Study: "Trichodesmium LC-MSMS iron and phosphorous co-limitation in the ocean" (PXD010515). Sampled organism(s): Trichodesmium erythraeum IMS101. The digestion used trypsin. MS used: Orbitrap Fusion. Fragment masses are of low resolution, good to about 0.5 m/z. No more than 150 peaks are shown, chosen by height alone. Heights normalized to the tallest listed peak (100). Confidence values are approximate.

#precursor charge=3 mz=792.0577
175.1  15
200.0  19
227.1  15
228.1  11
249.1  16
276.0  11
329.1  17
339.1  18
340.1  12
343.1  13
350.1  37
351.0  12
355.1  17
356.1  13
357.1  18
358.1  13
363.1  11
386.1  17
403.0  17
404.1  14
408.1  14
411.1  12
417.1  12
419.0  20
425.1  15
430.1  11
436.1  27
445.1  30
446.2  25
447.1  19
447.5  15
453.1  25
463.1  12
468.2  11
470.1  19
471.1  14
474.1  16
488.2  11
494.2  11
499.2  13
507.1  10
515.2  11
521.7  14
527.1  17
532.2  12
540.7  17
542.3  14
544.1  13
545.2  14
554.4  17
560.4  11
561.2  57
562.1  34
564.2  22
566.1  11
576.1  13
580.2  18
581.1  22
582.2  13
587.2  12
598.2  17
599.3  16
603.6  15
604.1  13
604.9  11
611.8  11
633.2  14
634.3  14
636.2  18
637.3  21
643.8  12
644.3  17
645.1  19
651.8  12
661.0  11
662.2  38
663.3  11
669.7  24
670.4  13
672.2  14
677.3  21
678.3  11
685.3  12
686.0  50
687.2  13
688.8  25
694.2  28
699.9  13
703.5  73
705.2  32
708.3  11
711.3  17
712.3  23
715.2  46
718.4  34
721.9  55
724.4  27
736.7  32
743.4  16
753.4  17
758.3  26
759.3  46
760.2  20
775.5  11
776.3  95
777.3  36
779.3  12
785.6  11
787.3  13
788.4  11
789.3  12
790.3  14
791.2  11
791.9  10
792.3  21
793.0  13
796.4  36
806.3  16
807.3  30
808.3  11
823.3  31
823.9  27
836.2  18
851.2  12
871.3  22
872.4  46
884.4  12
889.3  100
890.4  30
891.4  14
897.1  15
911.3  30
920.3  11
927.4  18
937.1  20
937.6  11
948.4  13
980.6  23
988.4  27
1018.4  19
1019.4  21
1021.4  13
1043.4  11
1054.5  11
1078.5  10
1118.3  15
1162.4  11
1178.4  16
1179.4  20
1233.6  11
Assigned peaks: 175.1 = y1+ +R | 403.0 = y4+ +NGG | 474.1 = y5+ +A | 561.2 = y6+ +S | 662.2 = y7+ +T | 776.3 = y8+ +N | 889.3 = y9+ +L | 445.1 = y9++ | 988.4 = y10+ +V | 1233.6 = y13+ +GST | 718.4 = y15++ +SD | 357.1 = b4+ | 470.1 = b5+ +L | 598.2 = b6+ +Q | 711.3 = b7+ +L | 743.4 = b15++ | 1043.4 = b21++ | 386.1 = y4-NH3+ | 544.1 = y6-NH3+ | 759.3 = y8-NH3+ | 871.3 = y9-H2O+ | 872.4 = y9-NH3+ | 453.1 = b5-NH3+ | 581.1 = b6-NH3+ | 807.3 = b8-NH3+ | 663.3 = y7+ iso1 | 760.2 = y8-NH3+ iso1 | 777.3 = y8+ iso1 | 808.3 = b8-NH3+ iso1 | 890.4 = y9+ iso1
Rank 1: GNANLQLIDSDGSTVLNTSANGGR - very high
Molecular formula: C95H160N32O39; Calculated mass: 2373.1520 Da; Mass error: -0.3 ppm; Residues the ladder does not order: G1-N4, I8-D9, S10-D11, G12-T14